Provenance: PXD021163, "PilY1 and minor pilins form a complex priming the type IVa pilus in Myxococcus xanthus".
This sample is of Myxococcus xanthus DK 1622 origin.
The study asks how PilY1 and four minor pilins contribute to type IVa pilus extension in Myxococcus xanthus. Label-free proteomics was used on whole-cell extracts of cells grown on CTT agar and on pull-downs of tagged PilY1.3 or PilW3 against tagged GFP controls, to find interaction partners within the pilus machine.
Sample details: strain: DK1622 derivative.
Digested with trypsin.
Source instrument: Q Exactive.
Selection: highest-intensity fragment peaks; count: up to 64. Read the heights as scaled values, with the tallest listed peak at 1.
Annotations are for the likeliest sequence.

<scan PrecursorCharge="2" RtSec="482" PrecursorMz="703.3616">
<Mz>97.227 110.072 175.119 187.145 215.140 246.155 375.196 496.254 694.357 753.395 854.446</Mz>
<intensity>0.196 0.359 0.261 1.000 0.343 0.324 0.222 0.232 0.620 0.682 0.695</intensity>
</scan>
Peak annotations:
- 175.119: y1
- 246.155: y2
- 375.196: y3
- 753.395: y6
- 854.446: y7
- 496.254: y8++
- 215.140: b2
- 187.145: a2
- 694.357: precursor-H2O++
- 110.072: immonium H
Sequence: TLEAHTHQLEAR, 0.99
Modifications: none; Calculated monoisotopic mass: 1404.7110 Da; Precursor error: -1.7 ppm; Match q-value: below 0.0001; Protein match: Methyl-accepting chemotaxis protein (MCP) signaling domain (MXAN_3453, Q1D6S3); Species: Myxococcus xanthus; Stretches of unproven order: T1-L2, E3-A4, H7-L9